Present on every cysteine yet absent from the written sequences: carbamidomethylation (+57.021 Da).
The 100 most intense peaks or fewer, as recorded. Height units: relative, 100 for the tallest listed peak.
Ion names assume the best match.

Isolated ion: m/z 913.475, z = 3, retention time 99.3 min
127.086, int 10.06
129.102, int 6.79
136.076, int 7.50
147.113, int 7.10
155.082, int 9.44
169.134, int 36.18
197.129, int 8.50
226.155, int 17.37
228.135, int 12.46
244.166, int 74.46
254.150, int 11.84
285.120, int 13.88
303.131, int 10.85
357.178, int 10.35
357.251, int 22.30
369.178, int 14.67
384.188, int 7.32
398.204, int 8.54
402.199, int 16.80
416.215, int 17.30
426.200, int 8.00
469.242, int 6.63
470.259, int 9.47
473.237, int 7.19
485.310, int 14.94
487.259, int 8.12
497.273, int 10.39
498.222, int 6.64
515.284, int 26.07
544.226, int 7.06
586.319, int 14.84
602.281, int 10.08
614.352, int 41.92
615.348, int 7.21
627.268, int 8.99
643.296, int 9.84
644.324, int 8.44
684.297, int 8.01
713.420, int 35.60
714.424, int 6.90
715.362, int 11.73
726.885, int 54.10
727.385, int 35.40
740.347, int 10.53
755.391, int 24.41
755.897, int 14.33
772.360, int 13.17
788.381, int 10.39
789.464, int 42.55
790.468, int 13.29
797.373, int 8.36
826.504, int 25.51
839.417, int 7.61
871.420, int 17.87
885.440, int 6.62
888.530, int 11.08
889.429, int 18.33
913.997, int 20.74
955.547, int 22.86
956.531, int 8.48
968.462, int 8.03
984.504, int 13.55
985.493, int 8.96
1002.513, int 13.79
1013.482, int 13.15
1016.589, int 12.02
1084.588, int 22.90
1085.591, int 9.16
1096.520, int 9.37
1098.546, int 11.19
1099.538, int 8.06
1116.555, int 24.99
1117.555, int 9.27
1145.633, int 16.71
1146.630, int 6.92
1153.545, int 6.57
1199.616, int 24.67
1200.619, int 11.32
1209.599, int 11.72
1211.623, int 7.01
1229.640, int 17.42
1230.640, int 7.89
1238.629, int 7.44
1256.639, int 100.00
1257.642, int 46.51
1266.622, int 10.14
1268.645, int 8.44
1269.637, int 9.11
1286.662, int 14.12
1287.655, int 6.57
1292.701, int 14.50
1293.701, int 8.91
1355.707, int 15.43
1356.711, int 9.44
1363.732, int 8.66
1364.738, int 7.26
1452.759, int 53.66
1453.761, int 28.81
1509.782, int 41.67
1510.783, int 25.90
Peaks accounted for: {"147.113": "y1+", "244.166": "y2+", "357.251": "y3+", "485.310": "y4+", "614.352": "y5+", "713.420": "y6+", "826.504": "y7+", "955.547": "y8+", "1084.588": "y9+", "1199.616": "y10+", "1256.639": "y11+", "1355.707": "y12+", "1452.759": "y13+", "726.885": "y13++", "1509.782": "y14+", "755.391": "y14++", "402.199": "b5+", "515.284": "b6+", "586.319": "b7+", "788.381": "b9+", "889.429": "b10+", "1002.513": "b11+", "1116.555": "b12+", "1229.640": "b13+", "1286.662": "b14+", "129.102": "y1-H2O+", "226.155": "y2-H2O+", "1238.629": "y11-H2O+", "384.188": "b5-H2O+", "497.273": "b6-H2O+", "871.420": "b10-H2O+", "984.504": "b11-H2O+", "1098.546": "b12-H2O+", "1211.623": "b13-H2O+", "1268.645": "b14-H2O+", "1269.637": "b14-NH3+", "127.086": "internal GP-CO", "155.082": "internal GP", "169.134": "internal PV-CO", "197.129": "internal PV", "228.135": "internal IN", "254.150": "internal GPV", "303.131": "internal SGSA", "357.178": "internal VEQ", "369.178": "internal PVGD", "470.259": "internal LVEQ", "498.222": "internal PVGDE", "714.424": "y6+ isotope", "727.385": "y13++ isotope", "755.897": "y14++ isotope", "1085.591": "y9+ isotope", "1117.555": "b12+ isotope", "1200.619": "y10+ isotope", "1230.640": "b13+ isotope", "1257.642": "y11+ isotope", "1287.655": "b14+ isotope", "1356.711": "y12+ isotope", "1453.761": "y13+ isotope", "1510.783": "y14+ isotope"}
Call: VSGSAIASDTINLGPVGDEELVEQLPK
Confidence: 99%
Mods: none
Formula: C118H196N30O44
Theoretical neutral mass: 2737.4022 Da
Share of listed intensity explained: 73%
Bonds covered: 21 of 26
Organism: Pisum sativum
Precursor neutral mass: 2737.403 Da
Order taken from the database: V1-A5, S8-D9

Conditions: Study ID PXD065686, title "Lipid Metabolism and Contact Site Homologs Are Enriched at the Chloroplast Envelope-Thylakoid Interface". Taxonomy: Lathyrus oleraceus. The sample: material: chloroplast membrane fraction; extract: sucrose gradient membrane fraction, in-gel tryptic digest. Proteins were subjected to digestion with trypsin. Mass spectrometer: Orbitrap Eclipse.